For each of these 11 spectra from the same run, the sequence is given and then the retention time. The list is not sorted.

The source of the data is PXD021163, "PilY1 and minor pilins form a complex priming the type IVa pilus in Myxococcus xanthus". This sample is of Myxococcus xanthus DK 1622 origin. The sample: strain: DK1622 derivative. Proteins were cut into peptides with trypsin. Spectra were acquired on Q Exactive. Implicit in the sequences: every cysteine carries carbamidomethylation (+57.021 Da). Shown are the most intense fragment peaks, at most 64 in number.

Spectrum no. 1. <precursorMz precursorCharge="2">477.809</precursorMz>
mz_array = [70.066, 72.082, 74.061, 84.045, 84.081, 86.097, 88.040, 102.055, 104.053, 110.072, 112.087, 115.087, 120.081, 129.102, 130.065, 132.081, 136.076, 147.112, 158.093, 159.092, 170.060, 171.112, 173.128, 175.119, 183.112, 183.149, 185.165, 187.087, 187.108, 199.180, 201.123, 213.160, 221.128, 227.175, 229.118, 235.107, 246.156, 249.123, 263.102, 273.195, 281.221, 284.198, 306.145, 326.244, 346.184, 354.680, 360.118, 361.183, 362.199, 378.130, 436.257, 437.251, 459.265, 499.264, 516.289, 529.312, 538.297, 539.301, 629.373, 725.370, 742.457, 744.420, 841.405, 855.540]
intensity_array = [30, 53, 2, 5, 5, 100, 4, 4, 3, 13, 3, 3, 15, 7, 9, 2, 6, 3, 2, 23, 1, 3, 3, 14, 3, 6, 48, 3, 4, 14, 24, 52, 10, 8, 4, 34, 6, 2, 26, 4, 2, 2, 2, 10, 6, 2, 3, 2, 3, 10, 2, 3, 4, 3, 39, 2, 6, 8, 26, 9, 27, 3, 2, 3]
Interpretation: VLLLGLGNR (99%)
Fragment matches: 86.097 is imm(L/I), 72.082 is imm(V), 213.160 is b2, 185.165 is a2, 516.289 is y5, 742.457 is y7, 629.373 is y6, 175.119 is y1, 199.180 is int. LL-CO, 326.244 is b3, 227.175 is int. LL, 346.184 is y3, 459.265 is y4, 112.087 is imm(R-NH3), 171.112 is int. LG, 855.540 is y8, 499.264 is y5-NH3, 158.093 is y1-NH3, 284.198 is int. LLG
Elution time: 65.7 minutes

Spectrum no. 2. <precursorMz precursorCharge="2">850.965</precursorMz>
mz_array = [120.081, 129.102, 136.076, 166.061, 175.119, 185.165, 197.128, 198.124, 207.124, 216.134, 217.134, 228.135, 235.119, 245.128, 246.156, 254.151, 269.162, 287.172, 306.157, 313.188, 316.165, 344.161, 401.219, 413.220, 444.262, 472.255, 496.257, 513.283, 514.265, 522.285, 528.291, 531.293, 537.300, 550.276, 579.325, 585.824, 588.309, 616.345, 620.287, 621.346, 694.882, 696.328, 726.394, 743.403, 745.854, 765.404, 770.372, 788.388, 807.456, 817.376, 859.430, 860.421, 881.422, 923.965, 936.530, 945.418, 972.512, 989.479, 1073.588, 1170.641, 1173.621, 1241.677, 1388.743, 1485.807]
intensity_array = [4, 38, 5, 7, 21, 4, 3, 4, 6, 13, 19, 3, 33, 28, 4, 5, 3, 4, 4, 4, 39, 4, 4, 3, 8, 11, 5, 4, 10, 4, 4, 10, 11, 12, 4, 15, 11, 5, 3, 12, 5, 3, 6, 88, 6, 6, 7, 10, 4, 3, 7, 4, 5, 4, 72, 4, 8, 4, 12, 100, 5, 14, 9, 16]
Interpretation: SKPFAPHPLFSGFIR (99%)
Fragment matches: 1170.641 is y10, 743.403 is y13 2+, 936.530 is y8, 316.165 is int. PFA, 235.119 is int. PH, 245.128 is int. PF, 175.119 is y1, 217.134 is int. PF-CO, 1485.807 is y13, 585.824 is y10 2+, 1241.677 is y11, 216.134 is b2, 1073.588 is y9, 621.346 is y11 2+, 550.276 is int. PFAPH, 537.300 is y9 2+, 514.265 is b5-NH3, 531.293 is b5, 1388.743 is y12, 444.262 is int. KPFA, 207.124 is int. PH-CO, 765.404 is b7, 726.394 is y6, 694.882 is y12 2+, 120.081 is imm(F), 306.157 is int. APH, 528.291 is y9-H2O 2+, 579.325 is y5, 807.456 is y14 2+, 313.188 is b3, 513.283 is b5-H2O, 198.124 is b2-H2O, 413.220 is int. PFAP
Elution time: 66.1 minutes

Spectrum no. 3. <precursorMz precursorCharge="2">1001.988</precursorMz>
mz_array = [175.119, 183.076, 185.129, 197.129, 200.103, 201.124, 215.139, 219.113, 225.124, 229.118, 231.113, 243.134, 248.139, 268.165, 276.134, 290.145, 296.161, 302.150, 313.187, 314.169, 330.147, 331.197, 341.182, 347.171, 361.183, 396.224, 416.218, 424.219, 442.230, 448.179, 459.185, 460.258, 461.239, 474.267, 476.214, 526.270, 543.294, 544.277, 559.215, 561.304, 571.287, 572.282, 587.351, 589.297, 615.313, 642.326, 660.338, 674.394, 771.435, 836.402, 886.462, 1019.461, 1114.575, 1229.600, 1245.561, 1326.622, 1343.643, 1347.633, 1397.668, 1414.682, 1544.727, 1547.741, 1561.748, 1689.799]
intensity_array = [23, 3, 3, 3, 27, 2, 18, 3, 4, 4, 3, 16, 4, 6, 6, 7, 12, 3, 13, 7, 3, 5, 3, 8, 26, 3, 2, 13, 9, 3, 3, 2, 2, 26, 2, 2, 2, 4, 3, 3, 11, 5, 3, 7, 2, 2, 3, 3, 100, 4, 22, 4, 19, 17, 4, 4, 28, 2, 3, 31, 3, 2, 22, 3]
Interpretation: ELAQFANDLDDPSIIADR (99%)
Fragment matches: 771.435 is y7, 1414.682 is y13, 1343.643 is y12, 200.103 is int. AQ, 474.267 is y4, 361.183 is y3, 175.119 is y1, 1561.748 is y14, 886.462 is y8, 1114.575 is y10, 215.139 is a2, 1229.600 is y11, 243.134 is b2, 313.187 is int. LAQ, 424.219 is b4-H2O, 296.161 is b3-H2O, 571.287 is b5-H2O, 442.230 is b4, 347.171 is int. AQF, 290.145 is y2, 314.169 is b3, 589.297 is b5, 276.134 is int. QF, 248.139 is int. QF-CO, 229.118 is int. DL, 1326.622 is y12-NH3, 225.124 is b2-H2O, 836.402 is y15-H2O 2+, 587.351 is y5, 448.179 is int. FAND, 1689.799 is y15, 185.129 is int. LA, 219.113 is int. FA, 1544.727 is y14-NH3, 660.338 is b6, 561.304 is a5, 642.326 is b6-H2O, 460.258 is int. LAQF, 201.124 is int. SI
Elution time: 79.2 minutes

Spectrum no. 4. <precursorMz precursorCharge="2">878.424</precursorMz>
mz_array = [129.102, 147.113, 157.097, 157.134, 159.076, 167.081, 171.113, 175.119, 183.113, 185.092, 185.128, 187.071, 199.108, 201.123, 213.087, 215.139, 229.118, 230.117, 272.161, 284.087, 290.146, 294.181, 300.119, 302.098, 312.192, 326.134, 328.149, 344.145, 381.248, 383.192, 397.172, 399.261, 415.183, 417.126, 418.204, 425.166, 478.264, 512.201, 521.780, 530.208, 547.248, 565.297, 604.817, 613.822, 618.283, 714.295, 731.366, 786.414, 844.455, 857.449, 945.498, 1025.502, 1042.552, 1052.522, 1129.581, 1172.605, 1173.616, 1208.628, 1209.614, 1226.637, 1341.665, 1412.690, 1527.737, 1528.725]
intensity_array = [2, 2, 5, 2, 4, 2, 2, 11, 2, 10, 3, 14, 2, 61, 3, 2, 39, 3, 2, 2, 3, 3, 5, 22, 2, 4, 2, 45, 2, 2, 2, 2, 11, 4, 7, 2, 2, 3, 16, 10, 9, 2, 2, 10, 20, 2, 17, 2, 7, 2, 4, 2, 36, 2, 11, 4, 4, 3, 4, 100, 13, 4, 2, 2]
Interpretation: DLDADPSPTLLAEQDR (99%)
Fragment matches: 1226.637 is y11, 201.123 is a2, 344.145 is b3, 229.118 is b2, 1042.552 is y9, 302.098 is int. DAD, 618.283 is y5, 731.366 is y6, 521.780 is y9 2+, 187.071 is int. DA, 1341.665 is y12, 1129.581 is y10, 415.183 is b4, 175.119 is y1, 530.208 is b5, 185.092 is int. PS, 613.822 is y11 2+, 547.248 is y4, 844.455 is y7, 418.204 is y3, 157.097 is int. PS-CO, 300.119 is int. DPS, 159.076 is int. DA-CO, 326.134 is b3-H2O, 945.498 is y8, 1412.690 is y13, 512.201 is b5-H2O, 1208.628 is y11-H2O, 294.181 is int. PTL-H2O, 290.146 is y2, 185.128 is int. LA, 213.087 is int. DP, 383.192 is int. PSPT, 714.295 is b7, 199.108 is int. PT, 565.297 is y10 2+, 397.172 is b4-H2O, 171.113 is int. PT-CO, 157.134 is int. LA-CO, 312.192 is int. PTL, 215.139 is int. TL, 604.817 is y11-H2O 2+, 167.081 is int. PS-H2O, 399.261 is int. TLLA, 1527.737 is y14
Elution time: 57.2 minutes

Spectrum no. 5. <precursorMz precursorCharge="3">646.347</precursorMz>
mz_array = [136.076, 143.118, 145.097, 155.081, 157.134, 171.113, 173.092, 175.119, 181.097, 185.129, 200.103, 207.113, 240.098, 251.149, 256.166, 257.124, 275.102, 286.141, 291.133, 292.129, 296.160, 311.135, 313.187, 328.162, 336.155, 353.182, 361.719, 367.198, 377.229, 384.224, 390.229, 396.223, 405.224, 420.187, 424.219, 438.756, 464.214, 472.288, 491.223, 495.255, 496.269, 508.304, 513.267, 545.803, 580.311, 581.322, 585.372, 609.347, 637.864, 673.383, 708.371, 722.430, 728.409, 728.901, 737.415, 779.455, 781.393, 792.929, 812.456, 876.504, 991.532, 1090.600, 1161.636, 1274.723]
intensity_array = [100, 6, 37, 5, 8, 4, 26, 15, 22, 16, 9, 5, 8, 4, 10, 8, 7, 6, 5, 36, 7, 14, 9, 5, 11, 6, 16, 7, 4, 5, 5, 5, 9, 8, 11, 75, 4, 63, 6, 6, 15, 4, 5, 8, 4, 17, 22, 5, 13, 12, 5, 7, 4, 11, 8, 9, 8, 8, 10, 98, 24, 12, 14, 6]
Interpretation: TAYQQALAVDPGHLPSIR (99%)
Fragment matches: 136.076 is imm(Y), 876.504 is y8, 438.756 is y8 2+, 472.288 is y4, 145.097 is a2, 292.129 is int. YQ, 173.092 is b2, 991.532 is y9, 585.372 is y5, 581.322 is y11 2+, 361.719 is y6 2+, 185.129 is int. AL, 496.269 is y9 2+, 175.119 is y1, 1161.636 is y11, 637.864 is y12 2+, 673.383 is y13 2+, 1090.600 is y10, 728.901 is y14-NH3 2+, 336.155 is b3, 256.166 is int. ALA, 313.187 is int. QAL, 779.455 is y7, 200.103 is int. QA, 405.224 is int. PGHL, 257.124 is int. QQ, 792.929 is y15-NH3 2+, 420.187 is int. YQQ, 157.134 is int. AL-CO, 545.803 is y10 2+, 737.415 is y14 2+, 722.430 is y6, 1274.723 is y12, 286.141 is int. AVD, 491.223 is int. AYQQ, 143.118 is int. AV-CO, 384.224 is int. QALA, 390.229 is y7 2+, 328.162 is int. QQA, 155.081 is b2-H2O, 464.214 is b4, 728.409 is y14-H2O 2+, 171.113 is int. AV, 251.149 is int. HL
Elution time: 64.4 minutes

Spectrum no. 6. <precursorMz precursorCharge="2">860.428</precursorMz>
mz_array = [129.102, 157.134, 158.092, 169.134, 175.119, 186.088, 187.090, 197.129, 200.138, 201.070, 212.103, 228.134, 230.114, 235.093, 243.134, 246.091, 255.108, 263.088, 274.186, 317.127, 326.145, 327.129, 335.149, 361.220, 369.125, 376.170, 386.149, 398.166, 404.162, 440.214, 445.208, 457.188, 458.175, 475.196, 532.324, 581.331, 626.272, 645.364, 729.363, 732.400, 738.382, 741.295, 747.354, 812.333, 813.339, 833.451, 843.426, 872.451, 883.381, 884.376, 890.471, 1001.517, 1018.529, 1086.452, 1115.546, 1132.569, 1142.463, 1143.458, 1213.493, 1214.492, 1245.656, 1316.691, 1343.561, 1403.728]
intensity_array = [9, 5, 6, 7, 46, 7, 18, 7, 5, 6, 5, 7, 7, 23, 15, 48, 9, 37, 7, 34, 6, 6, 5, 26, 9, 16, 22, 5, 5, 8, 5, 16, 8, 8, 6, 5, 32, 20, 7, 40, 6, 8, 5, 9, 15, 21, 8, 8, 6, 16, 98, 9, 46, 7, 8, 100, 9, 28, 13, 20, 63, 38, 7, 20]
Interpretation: MNASALNQGTSGNLSVR (99%)
Fragment matches: 1132.569 is y11, 890.471 is y9, 1245.656 is y12, 246.091 is b2, 1018.529 is y10, 175.119 is y1, 732.400 is y7, 1316.691 is y13, 317.127 is b3, 361.220 is y3, 386.149 is b4-H2O, 833.451 is y8, 1403.728 is y14, 645.364 is y6, 457.188 is b5-H2O, 872.451 is y9-H2O, 1115.546 is y11-NH3, 475.196 is b5, 458.175 is b5-NH3, 230.114 is int. ASA, 274.186 is y2, 186.088 is int. NA, 228.134 is int. LN, 729.363 is y15-NH3 2+, 158.092 is y1-NH3, 212.103 is int. ASA-H2O, 200.138 is int. LN-CO, 404.162 is b4
Probable second peptide in the scan: MMLEAGSDAADYQCR, charge 2, m/z 859.35; its peaks: 263.088 is b2, 335.149 is y2, 376.170 is b3, 626.272 is y4, 741.295 is y5, 812.333 is y6, 1213.493 is y11
Elution time: 39.9 minutes

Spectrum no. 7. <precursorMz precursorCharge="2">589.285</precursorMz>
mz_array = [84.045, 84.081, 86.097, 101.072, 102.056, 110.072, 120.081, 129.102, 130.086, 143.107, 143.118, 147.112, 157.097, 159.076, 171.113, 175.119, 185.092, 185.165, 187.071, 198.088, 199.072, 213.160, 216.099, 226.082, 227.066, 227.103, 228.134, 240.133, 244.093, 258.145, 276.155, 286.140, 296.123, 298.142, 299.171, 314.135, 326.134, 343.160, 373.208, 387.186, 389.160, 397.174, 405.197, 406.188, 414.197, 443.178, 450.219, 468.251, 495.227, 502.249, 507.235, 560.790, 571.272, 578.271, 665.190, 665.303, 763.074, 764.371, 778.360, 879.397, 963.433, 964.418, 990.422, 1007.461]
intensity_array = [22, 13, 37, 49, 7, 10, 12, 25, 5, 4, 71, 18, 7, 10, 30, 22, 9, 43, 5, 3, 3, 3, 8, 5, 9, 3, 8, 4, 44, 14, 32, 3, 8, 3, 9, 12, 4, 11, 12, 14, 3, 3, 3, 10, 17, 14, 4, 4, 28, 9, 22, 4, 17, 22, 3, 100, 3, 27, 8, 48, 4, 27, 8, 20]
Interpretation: AVQDVSATCAR (99%)
Fragment matches: 665.303 is y6, 143.118 is a2, 101.072 is imm(Q), 879.397 is y8, 244.093 is int. QD, 171.113 is b2, 495.227 is y9-H2O 2+, 764.371 is y7, 84.045 is imm(Q-NH3), 578.271 is y5, 175.119 is y1, 507.235 is y4, 1007.461 is y9, 414.197 is b4, 258.145 is int. VSA, 343.160 is int. VQD, 406.188 is y3, 159.076 is int. SA, 299.171 is b3, 990.422 is y9-NH3, 216.099 is int. QD-CO, 228.134 is int. VQ, 240.133 is int. VSA-H2O, 397.174 is b4-NH3, 389.160 is y3-NH3
Elution time: 14.3 minutes

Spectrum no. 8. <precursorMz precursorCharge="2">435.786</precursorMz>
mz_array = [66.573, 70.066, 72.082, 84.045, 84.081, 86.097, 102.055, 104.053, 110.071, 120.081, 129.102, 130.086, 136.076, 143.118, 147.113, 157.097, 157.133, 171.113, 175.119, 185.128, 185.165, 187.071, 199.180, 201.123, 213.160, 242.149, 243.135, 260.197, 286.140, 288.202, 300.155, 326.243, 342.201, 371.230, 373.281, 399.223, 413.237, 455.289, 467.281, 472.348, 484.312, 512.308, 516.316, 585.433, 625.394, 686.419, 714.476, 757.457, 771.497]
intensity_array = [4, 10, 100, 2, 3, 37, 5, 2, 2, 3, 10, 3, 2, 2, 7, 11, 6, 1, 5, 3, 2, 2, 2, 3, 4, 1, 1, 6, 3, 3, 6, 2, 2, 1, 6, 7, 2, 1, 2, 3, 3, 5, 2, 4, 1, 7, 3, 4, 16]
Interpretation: VGELVLIK (99%)
Fragment matches: 72.082 is imm(V), 86.097 is imm(L/I), 771.497 is y7, 157.097 is b2, 129.102 is a2, 147.113 is y1, 399.223 is b4, 300.155 is int. GEL, 373.281 is y3, 260.197 is y2, 102.055 is imm(E), 213.160 is int. LV, 585.433 is y5, 84.081 is imm(K-NH3), 714.476 is y6, 130.086 is y1-NH3, 286.140 is b3, 472.348 is y4, 326.243 is int. LVL, 342.201 is int. ELV, 185.165 is int. LV-CO, 84.045 is imm(E-H2O), 187.071 is int. GE, 371.230 is a4, 243.135 is int. EL, 455.289 is int. ELVL
Probable second peptide in the scan: LAGLEVLR, charge 2, m/z 435.77; its peaks: 175.119 is y1, 185.128 is b2, 242.149 is b3, 288.202 is y2, 516.316 is y4, 686.419 is y6, 757.457 is y7
Elution time: 55.9 minutes

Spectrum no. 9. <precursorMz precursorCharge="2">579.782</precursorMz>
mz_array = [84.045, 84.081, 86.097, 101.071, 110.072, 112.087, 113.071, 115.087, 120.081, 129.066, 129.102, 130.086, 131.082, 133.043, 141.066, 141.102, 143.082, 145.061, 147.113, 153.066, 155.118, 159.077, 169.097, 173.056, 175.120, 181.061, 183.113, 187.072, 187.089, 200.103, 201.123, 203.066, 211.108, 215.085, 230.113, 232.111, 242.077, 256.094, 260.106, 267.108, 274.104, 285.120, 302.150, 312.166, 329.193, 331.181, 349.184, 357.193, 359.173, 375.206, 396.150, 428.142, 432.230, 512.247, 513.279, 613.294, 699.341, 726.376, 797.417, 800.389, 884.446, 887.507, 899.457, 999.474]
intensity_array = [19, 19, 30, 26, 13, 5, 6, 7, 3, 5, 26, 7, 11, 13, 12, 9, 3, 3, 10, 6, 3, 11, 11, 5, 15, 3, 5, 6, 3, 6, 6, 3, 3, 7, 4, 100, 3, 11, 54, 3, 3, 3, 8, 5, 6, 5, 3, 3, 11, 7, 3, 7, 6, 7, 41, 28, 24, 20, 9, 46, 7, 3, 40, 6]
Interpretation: CVVTGEPSPGR (99%)
Fragment matches: 232.111 is a2, 260.106 is b2, 800.389 is y8, 513.279 is y5, 899.457 is y9, 699.341 is y7, 84.045 is imm(E-H2O), 175.120 is y1, 133.043 is a1, 359.173 is b3, 201.123 is int. VT, 187.072 is int. GE, 329.193 is y3, 112.087 is imm(R-NH3), 183.113 is int. VT-H2O, 312.166 is y3-NH3, 331.181 is a3
Probable second peptide in the scan: GTDSAITYSSR, charge 2, m/z 579.27; its peaks: 159.077 is b2, 274.104 is b3, 349.184 is y3, 512.247 is y4, 613.294 is y5, 726.376 is y6, 797.417 is y7, 884.446 is y8, 999.474 is y9
Elution time: 19.0 minutes

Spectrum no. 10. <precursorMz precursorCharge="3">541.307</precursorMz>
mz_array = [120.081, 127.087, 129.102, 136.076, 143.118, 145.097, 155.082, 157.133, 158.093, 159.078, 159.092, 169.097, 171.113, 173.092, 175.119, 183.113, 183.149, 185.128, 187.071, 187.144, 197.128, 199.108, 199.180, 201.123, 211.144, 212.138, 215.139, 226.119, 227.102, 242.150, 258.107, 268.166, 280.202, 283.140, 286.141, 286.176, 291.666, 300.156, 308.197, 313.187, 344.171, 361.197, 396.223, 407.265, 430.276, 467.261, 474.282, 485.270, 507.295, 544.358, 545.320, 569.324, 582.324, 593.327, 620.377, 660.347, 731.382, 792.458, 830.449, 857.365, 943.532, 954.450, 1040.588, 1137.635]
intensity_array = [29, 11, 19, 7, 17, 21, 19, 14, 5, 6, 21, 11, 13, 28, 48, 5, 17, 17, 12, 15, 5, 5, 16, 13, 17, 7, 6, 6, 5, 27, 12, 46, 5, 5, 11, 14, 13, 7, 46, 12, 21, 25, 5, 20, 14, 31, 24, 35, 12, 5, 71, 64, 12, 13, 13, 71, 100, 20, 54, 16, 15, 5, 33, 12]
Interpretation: ATLAGAPPLVADAIWR (99%)
Fragment matches: 731.382 is y6, 660.347 is y5, 545.320 is y4, 569.324 is y10 2+, 830.449 is y7, 175.119 is y1, 268.166 is b3-H2O, 308.197 is int. PPL, 485.270 is b6, 1040.588 is y9, 467.261 is b6-H2O, 173.092 is b2, 242.150 is int. LAG, 361.197 is y2, 474.282 is y3, 344.171 is y2-NH3, 145.097 is a2, 159.092 is imm(W), 792.458 is b9, 407.265 is int. PPLV, 155.082 is b2-H2O, 143.118 is int. VA-CO, 211.144 is int. PL, 183.149 is int. PL-CO, 185.128 is int. LA, 187.144 is int. TL-CO, 943.532 is y8, 286.176 is b3, 157.133 is int. LA-CO, 171.113 is int. VA, 593.327 is int. PPLVAD, 313.187 is int. LAGA, 187.071 is int. AD, 582.324 is b7, 258.107 is int. ADA, 1137.635 is y10, 169.097 is int. AP, 286.141 is int. VAD, 300.156 is int. DAI, 215.139 is int. TL, 159.078 is int. AD-CO, 226.119 is int. GAP, 158.093 is y1-NH3, 396.223 is b5-H2O, 197.128 is int. TL-H2O
Elution time: 93.1 minutes

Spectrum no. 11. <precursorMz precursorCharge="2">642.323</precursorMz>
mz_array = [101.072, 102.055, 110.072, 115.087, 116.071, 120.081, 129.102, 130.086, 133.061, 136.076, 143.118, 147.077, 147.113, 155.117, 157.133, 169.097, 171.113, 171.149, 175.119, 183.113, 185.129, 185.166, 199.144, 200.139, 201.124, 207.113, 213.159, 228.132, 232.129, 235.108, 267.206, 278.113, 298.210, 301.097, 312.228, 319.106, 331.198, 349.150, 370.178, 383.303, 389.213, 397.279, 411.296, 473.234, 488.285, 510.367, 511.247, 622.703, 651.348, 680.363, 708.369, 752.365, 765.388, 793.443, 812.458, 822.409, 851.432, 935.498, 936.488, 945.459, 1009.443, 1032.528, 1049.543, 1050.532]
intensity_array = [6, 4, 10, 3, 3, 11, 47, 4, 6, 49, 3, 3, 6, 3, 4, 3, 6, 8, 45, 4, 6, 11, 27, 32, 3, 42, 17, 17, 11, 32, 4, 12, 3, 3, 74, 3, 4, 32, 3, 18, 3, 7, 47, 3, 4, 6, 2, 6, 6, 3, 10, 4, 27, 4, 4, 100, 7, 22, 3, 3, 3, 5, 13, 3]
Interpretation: AYNLGGGYVVDR (99%)
Fragment matches: 822.409 is y8, 136.076 is imm(Y), 175.119 is y1, 207.113 is a2, 349.150 is b3, 200.139 is int. NL-CO, 235.108 is b2, 199.144 is int. VV, 765.388 is y7, 935.498 is y9, 228.132 is int. NL, 1049.543 is y10, 278.113 is int. YN, 708.369 is y6, 171.149 is int. VV-CO, 171.113 is int. LG, 651.348 is y5, 1032.528 is y10-NH3, 488.285 is y4, 143.118 is int. LG-CO, 389.213 is y3
Elution time: 45.3 minutes